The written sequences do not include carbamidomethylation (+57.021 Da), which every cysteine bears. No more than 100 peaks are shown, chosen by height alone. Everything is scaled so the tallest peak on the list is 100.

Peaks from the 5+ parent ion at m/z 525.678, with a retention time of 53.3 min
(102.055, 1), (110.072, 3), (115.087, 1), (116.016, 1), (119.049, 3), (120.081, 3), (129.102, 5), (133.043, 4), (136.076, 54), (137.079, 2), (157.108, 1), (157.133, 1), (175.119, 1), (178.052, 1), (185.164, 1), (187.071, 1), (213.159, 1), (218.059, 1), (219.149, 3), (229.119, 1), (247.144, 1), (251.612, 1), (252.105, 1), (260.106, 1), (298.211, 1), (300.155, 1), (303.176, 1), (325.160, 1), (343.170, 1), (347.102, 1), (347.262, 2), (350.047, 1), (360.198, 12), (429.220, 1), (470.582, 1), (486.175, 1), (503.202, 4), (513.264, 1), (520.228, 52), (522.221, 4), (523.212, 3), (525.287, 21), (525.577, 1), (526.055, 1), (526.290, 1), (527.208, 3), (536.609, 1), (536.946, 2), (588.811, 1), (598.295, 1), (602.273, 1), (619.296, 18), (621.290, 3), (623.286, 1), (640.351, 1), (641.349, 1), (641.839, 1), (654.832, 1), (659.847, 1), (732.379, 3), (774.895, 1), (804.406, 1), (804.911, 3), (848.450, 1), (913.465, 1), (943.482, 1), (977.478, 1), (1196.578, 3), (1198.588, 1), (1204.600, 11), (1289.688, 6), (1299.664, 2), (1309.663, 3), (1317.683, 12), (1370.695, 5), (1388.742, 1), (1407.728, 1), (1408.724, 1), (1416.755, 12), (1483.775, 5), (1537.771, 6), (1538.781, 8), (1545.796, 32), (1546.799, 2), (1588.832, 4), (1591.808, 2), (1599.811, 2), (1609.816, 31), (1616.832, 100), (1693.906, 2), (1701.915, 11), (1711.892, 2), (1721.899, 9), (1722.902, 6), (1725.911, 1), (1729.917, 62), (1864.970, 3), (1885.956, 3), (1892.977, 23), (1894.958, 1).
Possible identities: {"FVKQHLCGPHLVEALYLVCGER-[Amidated]": "confident, 99%"}
Mods: amidation on the C-terminus
Chemical formula: C118H186N34O30S2
Calculated monoisotopic mass: 2623.3516 Da
Explained intensity: 73%
Cleavages seen: 14 of 21
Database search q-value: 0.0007
Protein's organism: Mus musculus
Fragment annotation: 102.055 [E immonium], 110.072 [H immonium], 120.081 [F immonium], 133.043 [C(cam) immonium], 136.076 [Y immonium], 137.079 [Y immonium isotope], 157.108 [y1-NH3], 185.164 [internal LV-CO], 187.071 [internal GE], 213.159 [internal LV], 218.059 [internal CG], 219.149 [a2], 229.119 [internal VE], 247.144 [b2], 251.612 [y4-H2O++], 252.105 [y4-NH3++], 260.106 [internal VC], 300.155 [internal VEA], 303.176 [y2], 343.170 [y3-NH3], 347.102 [internal CGE], 360.198 [y3], 503.202 [y4-NH3], 520.228 [y4], 602.273 [y5-NH3], 619.296 [y5], 640.351 [b5], 732.379 [y6], 913.465 [b7], 1204.600 [b10], 1289.688 [a11], 1299.664 [b11-H2O], 1317.683 [b11], 1416.755 [b12], 1545.796 [b13], 1546.799 [b13 isotope], 1588.832 [a14], 1599.811 [b14-NH3], 1616.832 [b14], 1701.915 [a15], 1711.892 [y15], 1729.917 [b15], 1892.977 [b16]

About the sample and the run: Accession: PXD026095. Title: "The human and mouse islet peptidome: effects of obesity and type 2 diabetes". The study covers Homo sapiens and Mus musculus. Islet or cell lysis in guanidine HCl, organic solvent precipitation, Oasis PRiME HLB µElution SPE, reduction and alkylation of lysates; nano LC-ESI positive on Q Exactive Plus, top-10 DDA plus targeted product ion scans; PEAKS search. There was no protease digestion in this experiment.